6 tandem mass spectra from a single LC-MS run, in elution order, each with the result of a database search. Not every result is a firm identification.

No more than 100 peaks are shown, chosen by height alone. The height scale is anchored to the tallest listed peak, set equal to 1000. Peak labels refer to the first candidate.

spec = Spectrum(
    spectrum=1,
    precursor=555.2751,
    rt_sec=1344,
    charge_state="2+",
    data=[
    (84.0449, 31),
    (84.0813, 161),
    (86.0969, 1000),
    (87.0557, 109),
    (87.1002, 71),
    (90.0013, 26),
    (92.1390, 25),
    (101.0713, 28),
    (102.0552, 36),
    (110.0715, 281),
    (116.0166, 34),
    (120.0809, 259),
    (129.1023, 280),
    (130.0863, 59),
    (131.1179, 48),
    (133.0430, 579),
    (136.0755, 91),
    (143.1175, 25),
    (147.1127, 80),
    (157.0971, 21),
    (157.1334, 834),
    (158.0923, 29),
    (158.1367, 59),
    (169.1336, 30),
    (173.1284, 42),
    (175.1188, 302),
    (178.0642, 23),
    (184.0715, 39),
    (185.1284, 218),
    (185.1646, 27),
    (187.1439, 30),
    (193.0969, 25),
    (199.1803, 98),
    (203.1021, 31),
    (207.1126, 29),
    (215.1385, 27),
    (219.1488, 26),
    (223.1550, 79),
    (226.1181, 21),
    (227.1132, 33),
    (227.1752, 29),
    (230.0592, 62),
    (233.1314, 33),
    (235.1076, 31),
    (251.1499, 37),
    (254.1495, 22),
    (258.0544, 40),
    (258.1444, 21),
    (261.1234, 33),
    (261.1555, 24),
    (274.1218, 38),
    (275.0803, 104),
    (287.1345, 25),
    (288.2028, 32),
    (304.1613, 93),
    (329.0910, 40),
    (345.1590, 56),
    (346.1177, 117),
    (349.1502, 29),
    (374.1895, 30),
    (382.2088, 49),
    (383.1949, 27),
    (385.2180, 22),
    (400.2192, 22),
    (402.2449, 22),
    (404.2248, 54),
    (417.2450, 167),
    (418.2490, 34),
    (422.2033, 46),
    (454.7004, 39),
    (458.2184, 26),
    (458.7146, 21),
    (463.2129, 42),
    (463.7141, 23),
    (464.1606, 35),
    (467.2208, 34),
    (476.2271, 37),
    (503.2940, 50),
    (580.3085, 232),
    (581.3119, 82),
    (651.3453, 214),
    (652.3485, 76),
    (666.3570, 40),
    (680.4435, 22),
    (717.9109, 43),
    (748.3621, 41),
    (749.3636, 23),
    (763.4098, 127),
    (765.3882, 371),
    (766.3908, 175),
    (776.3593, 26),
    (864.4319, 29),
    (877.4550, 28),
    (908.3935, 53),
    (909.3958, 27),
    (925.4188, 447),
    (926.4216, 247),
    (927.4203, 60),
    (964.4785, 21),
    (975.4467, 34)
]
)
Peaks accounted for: no ion series assigned
Assignment: none found

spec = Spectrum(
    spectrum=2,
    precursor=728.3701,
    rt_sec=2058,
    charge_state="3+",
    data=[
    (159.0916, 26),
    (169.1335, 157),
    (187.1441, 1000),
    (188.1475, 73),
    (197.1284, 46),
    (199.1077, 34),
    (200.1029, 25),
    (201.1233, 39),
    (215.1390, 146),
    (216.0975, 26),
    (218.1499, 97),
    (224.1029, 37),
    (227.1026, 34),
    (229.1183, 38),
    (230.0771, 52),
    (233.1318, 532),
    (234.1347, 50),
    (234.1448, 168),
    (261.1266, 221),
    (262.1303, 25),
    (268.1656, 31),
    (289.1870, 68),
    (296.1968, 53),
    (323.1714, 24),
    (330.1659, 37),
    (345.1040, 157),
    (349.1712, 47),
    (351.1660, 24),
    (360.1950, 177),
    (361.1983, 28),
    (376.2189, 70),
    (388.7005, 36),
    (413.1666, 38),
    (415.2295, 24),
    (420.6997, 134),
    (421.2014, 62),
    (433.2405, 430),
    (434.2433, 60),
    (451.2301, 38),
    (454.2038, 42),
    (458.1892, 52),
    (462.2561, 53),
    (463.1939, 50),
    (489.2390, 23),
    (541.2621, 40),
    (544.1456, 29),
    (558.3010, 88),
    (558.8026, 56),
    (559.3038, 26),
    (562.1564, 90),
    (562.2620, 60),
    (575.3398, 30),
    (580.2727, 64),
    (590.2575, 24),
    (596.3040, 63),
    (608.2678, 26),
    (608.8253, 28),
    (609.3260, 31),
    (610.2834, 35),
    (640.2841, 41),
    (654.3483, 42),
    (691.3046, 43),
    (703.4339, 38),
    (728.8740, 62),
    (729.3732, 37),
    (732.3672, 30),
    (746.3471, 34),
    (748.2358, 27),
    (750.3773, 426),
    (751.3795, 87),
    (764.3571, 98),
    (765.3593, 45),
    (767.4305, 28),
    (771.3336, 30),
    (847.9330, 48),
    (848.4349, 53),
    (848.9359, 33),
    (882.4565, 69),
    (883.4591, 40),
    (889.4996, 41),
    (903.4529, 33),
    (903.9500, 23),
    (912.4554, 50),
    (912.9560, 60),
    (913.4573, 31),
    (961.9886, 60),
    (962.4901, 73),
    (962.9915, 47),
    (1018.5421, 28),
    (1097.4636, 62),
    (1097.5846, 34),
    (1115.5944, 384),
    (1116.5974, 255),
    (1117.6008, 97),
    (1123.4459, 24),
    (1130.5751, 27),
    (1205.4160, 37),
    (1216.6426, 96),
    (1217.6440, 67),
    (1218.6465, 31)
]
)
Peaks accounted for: 197.1284 (b2-CH4SO+), 233.1318 (a2+), 234.1347 (a2+ isotope), 234.1448 (y2+), 261.1266 (b2+), 262.1303 (b2+ isotope), 296.1968 (b3-CH4SO+), 349.1712 (y3+), 351.1660 (int N[Ammonia-loss]GPV), 360.1950 (b3+), 361.1983 (b3+ isotope), 413.1666 (int PEAD), 462.2561 (y4+), 489.2390 (b4+), 541.2621 (int PEADK), 558.3010 (y10++), 558.8026 (y10++ isotope), 559.3038 (y10++ 2nd isotope), 575.3398 (y5+), 608.8253 (y11++), 609.3260 (y11++ isotope), 654.3483 (int PEADKI), 703.4339 (y6+), 771.3336 (b8+), 847.9330 (y17++), 848.4349 (y17++ isotope), 848.9359 (y17++ 2nd isotope), 889.4996 (y8+), 903.4529 (y18-H2O++), 903.9500 (y18-H2O++ isotope), 912.4554 (y18++), 912.9560 (y18++ isotope), 913.4573 (y18++ 2nd isotope), 961.9886 (y19++), 962.4901 (y19++ isotope), 962.9915 (y19++ 2nd isotope), 1018.5421 (y9+), 1097.5846 (y10-H2O+), 1115.5944 (y10+), 1116.5974 (y10+ isotope), 1117.6008 (y10+ 2nd isotope), 1216.6426 (y11+), 1217.6440 (y11+ isotope), 1218.6465 (y11+ 2nd isotope)
Assignment: M[Oxidation]IVEGAN[Ammonia-loss]GPVTPEADKILDSK
Probability: 0.70

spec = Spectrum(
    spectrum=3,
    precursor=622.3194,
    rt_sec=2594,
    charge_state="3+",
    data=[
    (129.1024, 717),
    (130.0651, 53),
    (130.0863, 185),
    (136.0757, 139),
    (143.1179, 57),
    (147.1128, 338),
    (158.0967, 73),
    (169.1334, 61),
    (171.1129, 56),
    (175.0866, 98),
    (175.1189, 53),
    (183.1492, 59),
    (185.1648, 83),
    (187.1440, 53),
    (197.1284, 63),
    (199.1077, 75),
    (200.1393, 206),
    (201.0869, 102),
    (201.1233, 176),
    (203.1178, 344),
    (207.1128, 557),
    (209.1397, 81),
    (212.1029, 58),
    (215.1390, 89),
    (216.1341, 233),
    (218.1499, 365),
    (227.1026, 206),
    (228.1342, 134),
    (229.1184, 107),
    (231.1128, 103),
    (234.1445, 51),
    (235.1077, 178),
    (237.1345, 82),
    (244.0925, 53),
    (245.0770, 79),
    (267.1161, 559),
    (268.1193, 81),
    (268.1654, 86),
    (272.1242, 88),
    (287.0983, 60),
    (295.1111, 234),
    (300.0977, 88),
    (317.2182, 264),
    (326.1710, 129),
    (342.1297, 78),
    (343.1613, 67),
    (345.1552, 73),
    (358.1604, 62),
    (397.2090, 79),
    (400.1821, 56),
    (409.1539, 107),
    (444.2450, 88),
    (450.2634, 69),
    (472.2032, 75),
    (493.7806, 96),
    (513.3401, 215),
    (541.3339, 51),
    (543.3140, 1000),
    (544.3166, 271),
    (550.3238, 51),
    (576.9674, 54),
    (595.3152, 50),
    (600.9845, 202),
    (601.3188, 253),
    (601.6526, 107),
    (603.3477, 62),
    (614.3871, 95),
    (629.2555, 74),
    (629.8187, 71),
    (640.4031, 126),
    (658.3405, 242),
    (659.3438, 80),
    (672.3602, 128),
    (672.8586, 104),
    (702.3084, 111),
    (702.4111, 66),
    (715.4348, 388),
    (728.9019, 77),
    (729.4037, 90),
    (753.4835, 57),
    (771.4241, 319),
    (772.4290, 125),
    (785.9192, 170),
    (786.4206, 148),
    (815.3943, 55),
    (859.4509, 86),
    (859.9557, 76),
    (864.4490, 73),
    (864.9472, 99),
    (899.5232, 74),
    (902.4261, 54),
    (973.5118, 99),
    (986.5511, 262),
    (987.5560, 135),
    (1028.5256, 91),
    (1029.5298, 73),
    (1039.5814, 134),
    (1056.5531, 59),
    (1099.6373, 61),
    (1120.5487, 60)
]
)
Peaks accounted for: 129.1024 (y1-H2O+), 130.0863 (y1-NH3+), 147.1128 (y1+), 200.1393 (y2-H2O+), 201.1233 (y2-NH3+), 218.1499 (y2+), 231.1128 (b2-CH4SO+), 267.1161 (a2+), 268.1193 (a2+ isotope), 295.1111 (b2+), 317.2182 (y3+), 326.1710 (int IDP), 342.1297 (int DPE), 343.1613 (int NLN[Deamidated]), 345.1552 (b3-CH4SO+), 358.1604 (int LN[Deamidated]E), 397.2090 (int PEVA), 409.1539 (b3+), 444.2450 (int SKID), 450.2634 (y8++), 472.2032 (int NLN[Deamidated]E), 493.7806 (y9++), 543.3140 (y5+), 544.3166 (y5+ isotope), 550.3238 (y10++), 600.9845 (parent-CH4SO+++), 601.3188 (parent-CH4SO+++ isotope), 601.6526 (parent-CH4SO+++ 2nd isotope), 658.3405 (y6+), 659.3438 (y6+ isotope), 672.3602 (y12++), 672.8586 (y12++ isotope), 702.3084 (b6-CH4SO+), 728.9019 (y13++), 729.4037 (y13++ isotope), 771.4241 (y7+), 772.4290 (y7+ isotope), 785.9192 (y14++), 786.4206 (y14++ isotope), 815.3943 (b14-H2O++), 859.4509 (y15++), 859.9557 (y15++ isotope), 899.5232 (y8+), 902.4261 (b8-CH4SO+), 986.5511 (y9+), 987.5560 (y9+ isotope), 1099.6373 (y10+)
Assignment: M[Oxidation]FNLN[Deamidated]EISKIDPEVAK
Probability: 0.98
Molecular formula: C82H133N19O28S
Error: +4.0 ppm
Bonds covered: 13 of 15
Order taken from the database: N5-E6, P12-E13

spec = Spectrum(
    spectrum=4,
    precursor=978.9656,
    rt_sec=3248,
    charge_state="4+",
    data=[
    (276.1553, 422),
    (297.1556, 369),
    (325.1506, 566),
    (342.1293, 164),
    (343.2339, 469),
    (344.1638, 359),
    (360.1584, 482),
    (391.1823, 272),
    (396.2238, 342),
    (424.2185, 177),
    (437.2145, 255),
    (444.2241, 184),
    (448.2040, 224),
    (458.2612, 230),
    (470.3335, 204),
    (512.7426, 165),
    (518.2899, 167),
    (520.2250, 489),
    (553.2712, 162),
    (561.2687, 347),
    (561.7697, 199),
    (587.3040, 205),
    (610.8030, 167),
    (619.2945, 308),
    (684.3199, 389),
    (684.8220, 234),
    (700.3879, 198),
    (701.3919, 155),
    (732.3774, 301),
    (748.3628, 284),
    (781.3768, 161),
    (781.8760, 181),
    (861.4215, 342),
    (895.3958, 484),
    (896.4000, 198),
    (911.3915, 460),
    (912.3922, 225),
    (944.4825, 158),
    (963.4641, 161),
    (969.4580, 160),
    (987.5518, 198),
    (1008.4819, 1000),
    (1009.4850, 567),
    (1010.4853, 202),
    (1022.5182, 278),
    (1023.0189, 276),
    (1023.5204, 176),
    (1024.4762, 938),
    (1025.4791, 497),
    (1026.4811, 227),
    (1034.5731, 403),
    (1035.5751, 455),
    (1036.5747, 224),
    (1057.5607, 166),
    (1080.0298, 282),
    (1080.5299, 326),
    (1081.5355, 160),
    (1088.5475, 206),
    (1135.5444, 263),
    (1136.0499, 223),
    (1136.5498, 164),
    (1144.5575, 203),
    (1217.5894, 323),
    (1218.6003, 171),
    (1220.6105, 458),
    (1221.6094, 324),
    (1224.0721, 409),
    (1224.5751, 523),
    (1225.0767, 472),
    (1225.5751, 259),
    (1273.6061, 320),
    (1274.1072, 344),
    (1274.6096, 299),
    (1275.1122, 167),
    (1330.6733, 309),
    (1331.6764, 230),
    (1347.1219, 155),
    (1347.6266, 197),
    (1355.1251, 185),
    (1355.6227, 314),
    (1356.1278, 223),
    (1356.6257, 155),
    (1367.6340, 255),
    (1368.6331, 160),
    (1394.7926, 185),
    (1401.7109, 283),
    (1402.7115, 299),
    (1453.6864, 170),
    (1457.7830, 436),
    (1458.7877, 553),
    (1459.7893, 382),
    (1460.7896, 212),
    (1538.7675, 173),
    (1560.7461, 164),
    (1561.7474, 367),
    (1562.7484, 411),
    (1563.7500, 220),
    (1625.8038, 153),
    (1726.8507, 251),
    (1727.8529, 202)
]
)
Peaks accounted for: 276.1553 (y2+), 325.1506 (b6++), 344.1638 (int PVM[Oxidation]), 391.1823 (y3+), 437.2145 (b4+), 512.7426 (b9++), 520.2250 (y4+), 561.2687 (b10++), 561.7697 (b10++ isotope), 610.8030 (b11++), 619.2945 (y5+), 684.3199 (b12++), 684.8220 (b12++ isotope), 732.3774 (y6+), 748.3628 (b7+), 861.4215 (y7+), 911.3915 (b8+), 912.3922 (b8+ isotope), 1022.5182 (y18++), 1023.0189 (y18++ isotope), 1023.5204 (y18++ 2nd isotope), 1024.4762 (b9+), 1025.4791 (b9+ isotope), 1026.4811 (b9+ 2nd isotope), 1080.0298 (y19++), 1080.5299 (y19++ isotope), 1088.5475 (y9+), 1135.5444 (y20-NH3++), 1136.0499 (y20-NH3++ isotope), 1136.5498 (y20-NH3++ 2nd isotope), 1217.5894 (y10+), 1218.6003 (y10+ isotope), 1224.0721 (y21++), 1224.5751 (y21++ isotope), 1225.0767 (y21++ 2nd isotope), 1225.5751 (y21++ 3rd isotope), 1273.6061 (y22++), 1274.1072 (y22++ isotope), 1274.6096 (y22++ 2nd isotope), 1275.1122 (y22++ 3rd isotope), 1330.6733 (y11+), 1331.6764 (y11+ isotope), 1347.1219 (y23++), 1347.6266 (y23++ isotope), 1367.6340 (b12+), 1368.6331 (b12+ isotope), 1401.7109 (y12+), 1402.7115 (b13-CH4SO+), 1538.7675 (y13+), 1625.8038 (y14+), 1726.8507 (y15+), 1727.8529 (y15+ isotope)
Assignment: IGEHPDVM[Dioxidation]LPVM[Oxidation]VC[Carbamidomethyl]QDGFITSHAIENIELVEDEK
Probability: 0.90
Molecular formula: C168H266N42O59S3
Error: +1.7 ppm
Bonds covered: 24 of 33
Order taken from the database: I1-H4, P5-D6, C14-Q15, G17-I19, N26-I27, E33-K34

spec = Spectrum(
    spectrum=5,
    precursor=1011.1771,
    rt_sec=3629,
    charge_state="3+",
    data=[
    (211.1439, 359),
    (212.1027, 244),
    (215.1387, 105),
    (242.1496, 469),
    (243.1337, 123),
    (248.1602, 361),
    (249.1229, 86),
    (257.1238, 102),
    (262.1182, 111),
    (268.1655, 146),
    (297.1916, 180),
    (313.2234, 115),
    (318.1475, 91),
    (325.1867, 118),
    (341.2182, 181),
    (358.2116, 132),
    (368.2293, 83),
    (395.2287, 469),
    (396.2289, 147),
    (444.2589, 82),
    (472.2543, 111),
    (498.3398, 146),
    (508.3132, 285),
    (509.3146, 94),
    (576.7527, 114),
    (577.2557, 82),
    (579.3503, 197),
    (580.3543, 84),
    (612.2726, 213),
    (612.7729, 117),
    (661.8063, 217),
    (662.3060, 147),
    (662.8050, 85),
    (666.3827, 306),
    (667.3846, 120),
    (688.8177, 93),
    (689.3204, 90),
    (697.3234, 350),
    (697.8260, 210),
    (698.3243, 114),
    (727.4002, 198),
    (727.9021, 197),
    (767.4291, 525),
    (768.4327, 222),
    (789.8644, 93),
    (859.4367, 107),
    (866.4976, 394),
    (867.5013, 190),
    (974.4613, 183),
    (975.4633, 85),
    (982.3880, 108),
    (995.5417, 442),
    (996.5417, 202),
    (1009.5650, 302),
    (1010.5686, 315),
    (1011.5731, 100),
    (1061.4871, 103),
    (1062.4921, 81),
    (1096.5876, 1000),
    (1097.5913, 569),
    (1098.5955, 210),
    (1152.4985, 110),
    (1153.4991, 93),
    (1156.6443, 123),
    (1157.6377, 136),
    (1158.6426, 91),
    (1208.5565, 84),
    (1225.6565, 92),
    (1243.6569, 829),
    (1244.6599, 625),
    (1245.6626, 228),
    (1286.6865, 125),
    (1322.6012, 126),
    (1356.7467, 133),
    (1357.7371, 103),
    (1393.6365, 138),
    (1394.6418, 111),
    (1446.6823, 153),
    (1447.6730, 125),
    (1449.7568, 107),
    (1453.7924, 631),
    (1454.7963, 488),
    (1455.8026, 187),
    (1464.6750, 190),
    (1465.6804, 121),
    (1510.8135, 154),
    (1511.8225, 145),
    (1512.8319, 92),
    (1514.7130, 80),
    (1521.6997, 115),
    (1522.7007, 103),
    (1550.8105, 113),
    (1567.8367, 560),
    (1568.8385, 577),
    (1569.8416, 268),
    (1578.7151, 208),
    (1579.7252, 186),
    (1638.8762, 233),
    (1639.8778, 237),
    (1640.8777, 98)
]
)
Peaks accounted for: 211.1439 (int PL), 212.1027 (int GGP), 242.1496 (b3+), 248.1602 (y2+), 249.1229 (int FT), 257.1238 (int NAA), 262.1182 (int FN), 268.1655 (int GPL), 313.2234 (a4+), 318.1475 (int AVM[Oxidation]), 325.1867 (int GGPL), 341.2182 (b4+), 358.2116 (int PLF), 395.2287 (y3+), 396.2289 (y3+ isotope), 508.3132 (y4+), 509.3146 (y4+ isotope), 579.3503 (y5+), 580.3543 (y5+ isotope), 661.8063 (b12++), 662.3060 (b12++ isotope), 662.8050 (b12++ 2nd isotope), 666.3827 (y6+), 667.3846 (y6+ isotope), 688.8177 (b13-NH3++), 689.3204 (b13-NH3++ isotope), 697.3234 (b13++), 697.8260 (b13++ isotope), 698.3243 (b13++ 2nd isotope), 727.4002 (y13++), 727.9021 (y13++ isotope), 767.4291 (y7+), 768.4327 (y7+ isotope), 789.8644 (b16++), 859.4367 (b8+), 866.4976 (y8+), 867.5013 (y8+ isotope), 974.4613 (b9+), 975.4633 (b9+ isotope), 995.5417 (y9+), 996.5417 (y9+ isotope), 1061.4871 (b10+), 1062.4921 (b10+ isotope), 1096.5876 (y10+), 1097.5913 (y10+ isotope), 1098.5955 (y10+ 2nd isotope), 1208.5565 (b11+), 1225.6565 (y11-H2O+), 1243.6569 (y11+), 1244.6599 (y11+ isotope), 1245.6626 (y11+ 2nd isotope), 1322.6012 (b12+), 1356.7467 (y12+), 1393.6365 (b13+), 1394.6418 (b13+ isotope), 1453.7924 (y13+), 1454.7963 (y13+ isotope), 1455.8026 (y13+ 2nd isotope), 1464.6750 (b14+), 1465.6804 (b14+ isotope), 1510.8135 (y14+), 1511.8225 (y14+ isotope), 1512.8319 (y14+ 2nd isotope), 1514.7130 (b16-CH4SO+), 1521.6997 (b15+), 1522.7007 (b15+ isotope), 1550.8105 (y15-NH3+), 1567.8367 (y15+), 1568.8385 (y15+ isotope), 1569.8416 (y15+ 2nd isotope), 1578.7151 (b16+), 1579.7252 (b16+ isotope), 1638.8762 (y16+), 1639.8778 (y16+ isotope), 1640.8777 (y16+ 2nd isotope)
Assignment: AVAVM[Oxidation]DK[Carbamidomethyl]ADSFNAAGGPLFTEVTSALFTK
Probability: 0.65
Not ruled out: AVAVM[Oxidation]D[Carbamidomethyl]KADSFNAAGGPLFTEVTSALFTK (0.10)

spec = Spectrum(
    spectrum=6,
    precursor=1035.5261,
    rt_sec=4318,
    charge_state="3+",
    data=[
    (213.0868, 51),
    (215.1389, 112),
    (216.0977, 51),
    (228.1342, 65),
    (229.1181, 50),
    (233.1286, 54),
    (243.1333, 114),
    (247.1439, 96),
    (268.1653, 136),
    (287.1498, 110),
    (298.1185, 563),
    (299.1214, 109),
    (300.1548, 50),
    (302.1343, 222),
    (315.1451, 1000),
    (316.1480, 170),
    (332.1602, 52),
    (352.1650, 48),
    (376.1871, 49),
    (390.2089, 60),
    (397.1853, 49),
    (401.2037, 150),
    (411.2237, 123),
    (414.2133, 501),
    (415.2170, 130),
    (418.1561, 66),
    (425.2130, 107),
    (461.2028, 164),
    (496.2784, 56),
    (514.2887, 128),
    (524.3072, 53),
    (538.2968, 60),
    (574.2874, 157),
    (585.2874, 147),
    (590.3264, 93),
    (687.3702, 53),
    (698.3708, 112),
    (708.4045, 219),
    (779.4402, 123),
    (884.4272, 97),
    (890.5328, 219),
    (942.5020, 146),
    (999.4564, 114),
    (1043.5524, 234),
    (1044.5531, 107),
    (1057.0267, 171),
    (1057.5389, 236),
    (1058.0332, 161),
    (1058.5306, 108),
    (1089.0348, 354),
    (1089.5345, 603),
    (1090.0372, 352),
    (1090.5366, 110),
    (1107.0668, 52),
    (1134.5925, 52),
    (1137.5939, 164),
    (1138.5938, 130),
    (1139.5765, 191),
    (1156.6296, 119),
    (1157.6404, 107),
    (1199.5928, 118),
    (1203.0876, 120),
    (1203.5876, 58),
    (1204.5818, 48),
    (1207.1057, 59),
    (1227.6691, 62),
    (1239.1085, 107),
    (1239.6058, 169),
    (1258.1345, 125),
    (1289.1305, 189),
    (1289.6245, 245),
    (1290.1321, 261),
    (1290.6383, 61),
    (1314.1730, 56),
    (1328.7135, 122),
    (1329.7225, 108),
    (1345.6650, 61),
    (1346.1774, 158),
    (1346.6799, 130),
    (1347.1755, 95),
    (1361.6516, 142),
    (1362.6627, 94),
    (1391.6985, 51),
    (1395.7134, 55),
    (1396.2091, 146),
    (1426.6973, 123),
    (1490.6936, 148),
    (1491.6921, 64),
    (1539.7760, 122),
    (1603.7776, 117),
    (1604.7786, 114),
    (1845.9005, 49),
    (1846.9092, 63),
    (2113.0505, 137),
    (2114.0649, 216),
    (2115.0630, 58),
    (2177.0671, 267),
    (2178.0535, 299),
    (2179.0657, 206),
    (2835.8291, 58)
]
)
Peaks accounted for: 216.0977 (int TGG), 287.1498 (a2+), 298.1185 (b2-NH3+), 299.1214 (b2-NH3+ isotope), 300.1548 (int AEV), 302.1343 (int TAE), 315.1451 (b2+), 316.1480 (b2+ isotope), 332.1602 (int PYA), 390.2089 (y4+), 397.1853 (b3-NH3+), 401.2037 (int TAEV), 414.2133 (b3+), 415.2170 (int ITAE), 461.2028 (int PYAE), 574.2874 (int PYAEI), 590.3264 (y6+), 687.3702 (int PYAEII), 884.4272 (y8+), 999.4564 (y9+), 1057.0267 (y19-CH4SO++), 1089.0348 (y19++), 1089.5345 (y19++ isotope), 1090.0372 (y19++ 2nd isotope), 1090.5366 (y19++ 3rd isotope), 1134.5925 (y11-CH4SO+), 1203.0876 (y21++), 1203.5876 (y21++ isotope), 1289.1305 (y23++), 1289.6245 (y23++ isotope), 1290.1321 (y23++ 2nd isotope), 1290.6383 (y23++ 3rd isotope), 1345.6650 (y24++), 1346.1774 (y24++ isotope), 1346.6799 (y24++ 2nd isotope), 1347.1755 (y24++ 3rd isotope), 1361.6516 (y12+), 1362.6627 (y12+ isotope), 1426.6973 (y13-CH4SO+), 1490.6936 (y13+), 1491.6921 (y13+ isotope), 1539.7760 (y14-CH4SO+), 1603.7776 (y14+), 1604.7786 (y14+ isotope), 1845.9005 (y16+), 1846.9092 (y16+ isotope), 2113.0505 (y19-CH4SO+), 2114.0649 (y19-CH4SO+ isotope), 2115.0630 (y19-CH4SO+ 2nd isotope), 2177.0671 (y19+), 2178.0535 (y19+ isotope), 2179.0657 (y19+ 2nd isotope)
Assignment: WQVITAEVPYAEIIEYAKDFM[Oxidation]SITGGR via the M+1 peak
Probability: 0.99
Molecular formula: C142H215N33O43S
Bonds covered: 13 of 26
Order taken from the database: W1-Q2, T5-A6, E7-V8, P9-A11, E12-I13, Y16-K18, F20-M21, S22-I23, T24-R27

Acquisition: Recorded for this sample: organism: SEM1b microbial consortium (Ruminiclostridium thermocellum, Coprothermobacter proteolyticus, Methanothermobacter thermautotrophicus and others); material: cells from culture; medium: spruce cellulose medium; time: 23 h. Enzyme used for proteolysis: trypsin. Fragmentation: HCD; instrument: Q Exactive.